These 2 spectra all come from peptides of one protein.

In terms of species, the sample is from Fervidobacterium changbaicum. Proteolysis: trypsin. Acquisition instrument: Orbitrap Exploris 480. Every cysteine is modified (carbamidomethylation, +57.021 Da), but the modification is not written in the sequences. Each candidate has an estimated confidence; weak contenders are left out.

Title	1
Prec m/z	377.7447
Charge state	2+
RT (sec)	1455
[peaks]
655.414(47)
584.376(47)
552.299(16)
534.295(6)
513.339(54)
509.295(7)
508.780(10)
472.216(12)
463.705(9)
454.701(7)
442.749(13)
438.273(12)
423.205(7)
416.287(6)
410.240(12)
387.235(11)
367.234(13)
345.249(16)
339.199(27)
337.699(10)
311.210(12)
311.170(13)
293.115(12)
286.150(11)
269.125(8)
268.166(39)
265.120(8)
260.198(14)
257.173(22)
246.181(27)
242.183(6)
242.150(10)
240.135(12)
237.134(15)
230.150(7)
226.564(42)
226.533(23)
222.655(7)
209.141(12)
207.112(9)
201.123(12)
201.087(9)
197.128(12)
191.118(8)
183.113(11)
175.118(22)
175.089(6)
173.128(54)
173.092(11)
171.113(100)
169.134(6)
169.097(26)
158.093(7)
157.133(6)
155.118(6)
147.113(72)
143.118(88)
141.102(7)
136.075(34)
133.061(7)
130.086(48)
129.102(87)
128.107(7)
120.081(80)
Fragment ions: y1-H2O (129.102) | y1-NH3 (130.086) | int. AP-CO (141.102) | a2 (143.118) | y1 (147.113) | int. AP (169.097) | b2 (171.113) | int. AAP (240.135) | b3 (242.150) | y2 (246.181) | y5²⁺ (257.173) | int. PAV (268.166) | int. AAPA (311.170) | a4 (311.210) | b4 (339.199) | y3 (345.249) | int. PAVV (367.234) | b5 (410.240) | y4 (416.287) | y5 (513.339) | y6 (584.376) | y7 (655.414)
Suggested sequence: VAAPAVVK
Match confidence: 99%
Lower-ranked matches: -

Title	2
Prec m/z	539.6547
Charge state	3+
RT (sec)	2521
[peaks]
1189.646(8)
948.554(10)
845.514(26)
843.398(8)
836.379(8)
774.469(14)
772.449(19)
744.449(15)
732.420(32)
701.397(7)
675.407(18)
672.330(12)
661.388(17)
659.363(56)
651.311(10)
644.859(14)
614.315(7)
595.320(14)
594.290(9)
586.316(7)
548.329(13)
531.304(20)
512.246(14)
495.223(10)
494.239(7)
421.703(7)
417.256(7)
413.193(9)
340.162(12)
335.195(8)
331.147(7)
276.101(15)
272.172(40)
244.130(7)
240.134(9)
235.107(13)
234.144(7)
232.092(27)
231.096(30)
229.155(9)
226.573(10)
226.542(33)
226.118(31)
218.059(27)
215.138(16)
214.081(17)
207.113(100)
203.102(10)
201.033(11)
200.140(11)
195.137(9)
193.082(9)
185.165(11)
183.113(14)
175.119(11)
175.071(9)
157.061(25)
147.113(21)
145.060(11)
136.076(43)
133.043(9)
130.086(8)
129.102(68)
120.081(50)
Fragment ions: immonium F (120.081) | y1-H2O (129.102) | y1-NH3 (130.086) | y1 (147.113) | b3 (417.256) | b4 (531.304) | b5 (659.363) | y6 (661.388) | y7 (732.420) | a6 (744.449) | b6 (772.449) | y8 (845.514)
Suggested sequence: RFINQIIATGKVEK
Match confidence: 99%
Lower-ranked matches: -

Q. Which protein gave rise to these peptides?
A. PDZ domain-containing protein (CBS1_03955, A0ABX5QR70).

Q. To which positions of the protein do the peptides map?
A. VAAPAVVK (40-47), RFINQIIATGKVEK (246-259).

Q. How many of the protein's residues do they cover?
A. Out of 458 residues, 22; that is 5%.